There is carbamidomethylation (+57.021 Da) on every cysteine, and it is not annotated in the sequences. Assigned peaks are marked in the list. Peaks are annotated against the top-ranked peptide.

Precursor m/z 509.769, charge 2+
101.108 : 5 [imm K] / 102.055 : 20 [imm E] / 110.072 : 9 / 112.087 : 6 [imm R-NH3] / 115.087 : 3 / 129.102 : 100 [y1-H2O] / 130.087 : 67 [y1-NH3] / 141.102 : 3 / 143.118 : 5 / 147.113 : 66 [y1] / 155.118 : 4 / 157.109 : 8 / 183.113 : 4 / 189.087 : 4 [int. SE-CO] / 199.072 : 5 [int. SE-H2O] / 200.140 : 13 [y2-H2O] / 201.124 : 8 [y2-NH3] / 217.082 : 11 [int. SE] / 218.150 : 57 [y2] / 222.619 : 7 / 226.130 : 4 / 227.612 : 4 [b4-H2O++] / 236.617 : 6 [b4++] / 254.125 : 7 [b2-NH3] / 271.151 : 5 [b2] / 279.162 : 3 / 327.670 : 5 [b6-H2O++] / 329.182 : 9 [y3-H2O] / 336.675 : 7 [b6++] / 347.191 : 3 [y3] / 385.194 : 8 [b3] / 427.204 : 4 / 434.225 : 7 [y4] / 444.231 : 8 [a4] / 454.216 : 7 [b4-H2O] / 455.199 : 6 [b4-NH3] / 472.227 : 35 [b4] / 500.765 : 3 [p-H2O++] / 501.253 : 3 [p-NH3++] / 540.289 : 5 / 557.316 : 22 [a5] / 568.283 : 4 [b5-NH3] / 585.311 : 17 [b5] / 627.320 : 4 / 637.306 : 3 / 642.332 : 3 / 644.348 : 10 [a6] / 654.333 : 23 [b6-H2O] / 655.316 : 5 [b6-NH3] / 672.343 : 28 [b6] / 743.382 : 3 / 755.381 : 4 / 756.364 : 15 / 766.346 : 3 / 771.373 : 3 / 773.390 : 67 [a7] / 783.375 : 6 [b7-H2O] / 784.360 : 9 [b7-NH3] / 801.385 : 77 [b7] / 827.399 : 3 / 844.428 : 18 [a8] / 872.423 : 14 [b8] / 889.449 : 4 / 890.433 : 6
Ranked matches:
1. RNNSISEAK (prob. 99%)
Mods: none
Formula: C40H71N15O16
Monoisotopic mass: 1017.5203 Da
Explained intensity: 88%
Backbone bonds with an ion: 7 of 8
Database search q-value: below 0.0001
From protein: 1-phosphatidylinositol 4,5-bisphosphate phosphodiesterase beta-3 (Plcb3, P51432)
Position in protein: 1102-1110
Observed mass: 1017.523 Da
Order not shown by the fragments: R1-N2

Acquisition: Sampled organism(s): Mus musculus. Experimental condition: fraction: SAX fraction pH 11. Proteins were digested with trypsin. The technique used to fragment the peptides was HCD.